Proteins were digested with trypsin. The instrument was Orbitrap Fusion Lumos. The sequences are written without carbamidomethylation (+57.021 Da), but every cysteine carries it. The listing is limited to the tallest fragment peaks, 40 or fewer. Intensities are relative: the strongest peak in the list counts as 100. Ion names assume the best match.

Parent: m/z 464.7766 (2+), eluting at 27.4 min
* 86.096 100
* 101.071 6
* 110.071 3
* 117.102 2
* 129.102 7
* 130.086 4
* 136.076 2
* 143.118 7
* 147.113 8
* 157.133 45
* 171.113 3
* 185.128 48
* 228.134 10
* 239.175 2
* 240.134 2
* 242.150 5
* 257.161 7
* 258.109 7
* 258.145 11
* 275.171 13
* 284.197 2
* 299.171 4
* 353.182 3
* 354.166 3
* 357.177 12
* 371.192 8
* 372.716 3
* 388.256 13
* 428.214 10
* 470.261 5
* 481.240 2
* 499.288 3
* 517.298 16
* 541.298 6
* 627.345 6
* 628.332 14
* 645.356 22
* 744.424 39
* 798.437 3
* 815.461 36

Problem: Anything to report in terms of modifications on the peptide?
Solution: No reportable modification.

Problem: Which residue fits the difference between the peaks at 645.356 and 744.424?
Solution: The match is valine (V): gap 99.068, residue mass 99.068.

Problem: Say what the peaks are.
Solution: y1 +K (147.11); y2 +Q (275.17); y3 +L (388.26); y4 +E (517.30); y5 +Q (645.36); y6 +V (744.42); y6++ (372.72); y7 +A (815.46); b2 +IA (185.13); b3 +V (284.20); b5 +QE (541.30); y1-H2O (129.10); y1-NH3 (130.09); y2-H2O (257.16); y2-NH3 (258.15); y4-H2O (499.29); y5-H2O (627.35); y5-NH3 (628.33); y7-NH3 (798.44); a2 (157.13); internal-AV-CO (143.12); internal-AV (171.11); internal-VQ (228.13); internal-LQ (242.15); internal-QE (258.11); internal-AVQ (299.17); internal-QEL-H2O (353.18); internal-VQE (357.18); internal-QEL (371.19); internal-AVQE (428.21); internal-VQEL (470.26); immonium L/I (86.10); immonium Q (101.07)

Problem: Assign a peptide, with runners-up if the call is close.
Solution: IAVQELQK
Conf.: high

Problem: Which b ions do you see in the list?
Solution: b2, b3 and b5.

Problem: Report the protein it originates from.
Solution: Biopolymer transporter ExbD (CTM50_06350, A0A2D3NBG0), residues 128 to 135 (other genes whose proteins hold it: 6).

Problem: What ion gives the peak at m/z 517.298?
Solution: The ion y4 accounts for m/z 517.298: the last 4 residues (ELQK), charge 1+.

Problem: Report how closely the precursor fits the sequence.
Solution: The theoretical value, m/z 464.7767, yields a relative error of -0.3 ppm.